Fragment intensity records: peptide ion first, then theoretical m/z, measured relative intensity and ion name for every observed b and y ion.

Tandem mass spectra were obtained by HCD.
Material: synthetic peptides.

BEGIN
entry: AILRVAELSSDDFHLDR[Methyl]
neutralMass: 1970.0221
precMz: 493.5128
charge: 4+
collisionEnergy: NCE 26
1. 185.128/8 = b_2
2. 189.135/3 = y_1
3. 277.656/4 = y_4²⁺
4. 304.162/3 = y_2
5. 312.713/1 = b_6²⁺
6. 351.190/9 = y_5²⁺
7. 369.168/1 = y_9³⁺
8. 377.235/3 = b_7²⁺
9. 408.704/5 = y_6²⁺
10. 417.246/8 = y_3
11. 454.314/2 = b_4
12. 466.217/7 = y_7²⁺
13. 477.293/1 = b_9²⁺
14. 509.733/18 = y_8²⁺
15. 553.249/42 = y_9²⁺
16. 553.382/2 = b_5
17. 554.305/6 = y_4
18. 558.613/5 = y_14³⁺
19. 596.308/100 = y_15³⁺
20. 609.791/11 = y_10²⁺
21. 624.419/5 = b_6
22. 634.002/7 = y_16³⁺
23. 674.312/2 = y_11²⁺
24. 701.373/2 = y_5
25. 753.462/22 = b_7
26. 816.400/2 = y_6
27. 866.546/3 = b_8
28. 931.427/2 = y_7
29. 1018.459/2 = y_8
30. 1105.491/1 = y_9
END

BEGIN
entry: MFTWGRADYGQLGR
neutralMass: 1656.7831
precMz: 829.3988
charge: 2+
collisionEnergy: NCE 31
1. 175.119/25 = y_1
2. 232.140/5 = y_2
3. 279.116/19 = b_2
4. 345.224/4 = y_3
5. 380.164/11 = b_3
6. 518.270/4 = y_9²⁺
7. 530.305/5 = y_5
8. 546.781/3 = y_10²⁺
9. 639.821/4 = y_11²⁺
10. 690.344/5 = y_12²⁺
11. 693.368/100 = y_6
12. 779.366/10 = b_6
13. 808.395/18 = y_7
14. 879.432/23 = y_8
15. 965.430/87 = b_8
16. 1128.493/3 = b_9
17. 1313.573/11 = b_11
18. 1426.657/3 = b_12
19. 1483.679/9 = b_13
END

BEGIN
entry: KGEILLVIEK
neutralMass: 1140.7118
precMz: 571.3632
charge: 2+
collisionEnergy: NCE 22
1. 147.113/30 = y_1
2. 186.124/7 = b_2
3. 276.155/29 = y_2
4. 315.166/9 = b_3
5. 389.239/21 = y_3
6. 428.250/11 = b_4
7. 433.789/4 = b_8²⁺
8. 488.308/14 = y_4
9. 541.334/13 = b_5
10. 601.392/15 = y_5
11. 654.419/15 = b_6
12. 714.476/21 = y_6
13. 753.487/30 = b_7
14. 827.560/16 = y_7
15. 866.571/35 = b_8
16. 956.603/13 = y_8
17. 995.614/40 = b_9
18. 1013.624/100 = y_9
END

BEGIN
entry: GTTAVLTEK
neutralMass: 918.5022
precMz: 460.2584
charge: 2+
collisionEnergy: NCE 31
1. 147.113/28 = y_1
2. 159.076/29 = b_2
3. 260.124/3 = b_3
4. 276.155/23 = y_2
5. 295.181/4 = y_5²⁺
6. 330.700/2 = y_6²⁺
7. 331.161/5 = b_4
8. 377.203/65 = y_3
9. 381.224/3 = y_7²⁺
10. 430.230/1 = b_5
11. 490.287/77 = y_4
12. 589.356/100 = y_5
13. 660.393/76 = y_6
14. 761.440/57 = y_7
END

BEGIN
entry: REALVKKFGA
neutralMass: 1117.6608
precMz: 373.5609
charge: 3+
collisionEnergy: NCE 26
1. 147.076/7 = y_2
2. 275.671/6 = y_5²⁺
3. 286.151/13 = b_2
4. 294.145/4 = y_3
5. 325.205/18 = y_6²⁺
6. 357.188/71 = b_3
7. 381.747/2 = y_7²⁺
8. 413.269/7 = b_7²⁺
9. 417.266/5 = y_8²⁺
10. 422.240/27 = y_4
11. 470.272/100 = b_4
12. 486.803/9 = b_8²⁺
13. 515.314/8 = b_9²⁺
14. 550.335/68 = y_5
15. 569.341/17 = b_5
16. 649.403/24 = y_6
17. 697.436/7 = b_6
END

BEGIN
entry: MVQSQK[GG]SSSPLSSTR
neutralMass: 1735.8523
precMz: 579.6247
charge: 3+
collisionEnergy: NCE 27
1. 175.119/3 = y_1
2. 231.116/32 = b_2
3. 276.167/2 = y_2
4. 330.687/60 = y_6²⁺
5. 359.175/15 = b_3
6. 363.199/8 = y_3
7. 374.203/9 = y_7²⁺
8. 408.705/2 = b_6²⁺
9. 446.207/5 = b_4
10. 450.231/40 = y_4
11. 452.221/3 = b_7²⁺
12. 495.737/1 = b_8²⁺
13. 539.253/2 = b_9²⁺
14. 563.315/17 = y_5
15. 574.265/9 = b_5
16. 582.304/16 = y_10²⁺
17. 646.334/6 = y_11²⁺
18. 660.367/100 = y_6
19. 687.838/1 = b_12²⁺
20. 689.850/30 = y_12²⁺
21. 747.400/24 = y_7
22. 753.879/30 = y_13²⁺
23. 803.413/14 = y_14²⁺
24. 816.403/5 = b_6
25. 834.432/24 = y_8
26. 903.435/4 = b_7
27. 921.464/27 = y_9
28. 990.467/2 = b_8
29. 1077.499/6 = b_9
30. 1163.601/4 = y_10
END

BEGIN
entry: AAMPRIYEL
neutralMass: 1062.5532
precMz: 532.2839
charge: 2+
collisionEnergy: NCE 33
1. 132.102/17 = y_1
2. 143.081/11 = b_2
3. 274.122/1 = b_3
4. 395.727/2 = y_6²⁺
5. 527.276/4 = b_5
6. 640.360/5 = b_6
7. 693.393/3 = y_5
8. 790.446/100 = y_6
9. 803.423/11 = b_7
10. 921.486/25 = y_7
11. 932.466/19 = b_8
12. 992.523/5 = y_8
END

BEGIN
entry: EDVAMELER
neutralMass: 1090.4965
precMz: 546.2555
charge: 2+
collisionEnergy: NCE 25
1. 175.119/7 = y_1
2. 245.077/37 = b_2
3. 304.162/13 = y_2
4. 339.168/6 = y_5²⁺
5. 344.145/20 = b_3
6. 374.687/7 = y_6²⁺
7. 415.182/7 = b_4
8. 417.246/29 = y_3
9. 424.221/9 = y_7²⁺
10. 546.288/84 = y_4
11. 677.329/85 = y_5
12. 748.366/100 = y_6
13. 847.434/28 = y_7
14. 962.461/3 = y_8
END

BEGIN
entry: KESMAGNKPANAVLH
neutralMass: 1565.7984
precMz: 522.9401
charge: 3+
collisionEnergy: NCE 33
1. 156.077/100 = y_1
2. 258.145/7 = b_2
3. 269.161/29 = y_2
4. 345.177/3 = b_3
5. 361.203/23 = y_7²⁺
6. 368.229/5 = y_3
7. 425.251/6 = y_8²⁺
8. 439.266/3 = y_4
9. 472.237/2 = b_9²⁺
10. 476.217/3 = b_4
11. 482.272/1 = y_9²⁺
12. 507.755/1 = b_10²⁺
13. 510.783/2 = y_10²⁺
14. 546.301/4 = y_11²⁺
15. 547.254/5 = b_5
16. 553.309/5 = y_5
17. 564.777/1 = b_11²⁺
18. 600.296/3 = b_12²⁺
19. 604.276/3 = b_6
20. 611.822/2 = y_12²⁺
21. 624.346/7 = y_6
22. 649.830/2 = b_13²⁺
23. 655.338/7 = y_13²⁺
24. 718.319/5 = b_7
25. 719.859/5 = y_14²⁺
26. 721.399/22 = y_7
27. 846.414/4 = b_8
28. 1020.559/1 = y_10
END

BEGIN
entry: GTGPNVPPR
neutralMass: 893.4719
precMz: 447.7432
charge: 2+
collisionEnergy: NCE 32
1. 159.076/5 = b_2
2. 175.119/21 = y_1
3. 272.172/9 = y_2
4. 340.198/21 = y_6²⁺
5. 368.709/2 = y_7²⁺
6. 369.224/100 = y_3
7. 468.293/21 = y_4
8. 526.262/2 = b_6
9. 582.336/22 = y_5
10. 679.389/12 = y_6
11. 736.410/16 = y_7
END

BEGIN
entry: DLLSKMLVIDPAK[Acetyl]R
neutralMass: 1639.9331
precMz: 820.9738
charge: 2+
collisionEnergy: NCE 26
1. 175.119/5 = y_1
2. 229.118/12 = b_2
3. 342.202/13 = b_3
4. 429.234/15 = b_4
5. 513.314/100 = y_4
6. 557.329/8 = b_5
7. 606.860/11 = y_10²⁺
8. 628.341/28 = y_5
9. 650.376/15 = y_11²⁺
10. 688.370/21 = b_6
11. 706.918/13 = y_12²⁺
12. 741.425/39 = y_6
13. 763.460/9 = y_13²⁺
14. 801.454/24 = b_7
15. 840.494/36 = y_7
16. 900.522/22 = b_8
17. 953.578/35 = y_8
18. 1013.606/13 = b_9
19. 1084.618/46 = y_9
20. 1128.633/36 = b_10
21. 1212.713/7 = y_10
22. 1299.745/10 = y_11
23. 1466.829/1 = b_13
END